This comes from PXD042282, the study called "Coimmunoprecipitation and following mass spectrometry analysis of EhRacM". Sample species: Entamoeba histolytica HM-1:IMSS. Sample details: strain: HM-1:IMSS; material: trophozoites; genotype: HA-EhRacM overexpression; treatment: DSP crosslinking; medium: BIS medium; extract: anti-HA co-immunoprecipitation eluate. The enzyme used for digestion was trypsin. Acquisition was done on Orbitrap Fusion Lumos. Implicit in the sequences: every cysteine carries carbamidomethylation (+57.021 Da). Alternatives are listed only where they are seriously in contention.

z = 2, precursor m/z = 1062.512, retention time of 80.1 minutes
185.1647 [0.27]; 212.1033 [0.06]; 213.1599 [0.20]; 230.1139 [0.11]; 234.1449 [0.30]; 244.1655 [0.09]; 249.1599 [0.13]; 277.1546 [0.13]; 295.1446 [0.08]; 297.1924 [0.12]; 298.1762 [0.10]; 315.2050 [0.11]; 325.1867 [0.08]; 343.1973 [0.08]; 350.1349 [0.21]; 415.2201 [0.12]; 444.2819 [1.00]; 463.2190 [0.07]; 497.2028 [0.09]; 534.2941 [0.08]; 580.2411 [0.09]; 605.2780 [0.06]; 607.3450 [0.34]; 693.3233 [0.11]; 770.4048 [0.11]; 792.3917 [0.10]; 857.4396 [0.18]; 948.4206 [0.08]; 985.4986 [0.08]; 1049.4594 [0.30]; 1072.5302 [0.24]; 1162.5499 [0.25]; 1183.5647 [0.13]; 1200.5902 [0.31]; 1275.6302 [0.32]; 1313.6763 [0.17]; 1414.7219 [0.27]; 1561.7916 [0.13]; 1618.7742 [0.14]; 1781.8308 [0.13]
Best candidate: AGTIYDDILITDDIEEAEK
ID confidence: 90%
Molecular formula: C92H146N20O37 | Monoisotopic mass: 2123.0158 Da | Intensity explained: 25% | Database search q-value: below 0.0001 | From protein: Calreticulin (CRT, P83003) | Precursor neutral mass: 2123.009 Da
Peak assignments: {"605.2780": "y5", "948.4206": "y8", "1049.4594": "y9", "1162.5499": "y10", "1275.6302": "y11", "1618.7742": "y14", "1781.8308": "y15", "230.1139": "b3", "343.1973": "b4", "212.1033": "b3-18", "325.1867": "b4-18", "315.2050": "a4"}
Further peaks fit a co-eluting peptide: LVSDFFTIQSQSYYPLSK/2 at m/z 1062.04, with b2 213.1599, y2 234.1449, b4 415.2201, y4 444.2819, y5 607.3450, y6 770.4048, y7 857.4396, y8 985.4986, y9 1072.5302, y10 1200.5902, y11 1313.6763, y12 1414.7219, y13 1561.7916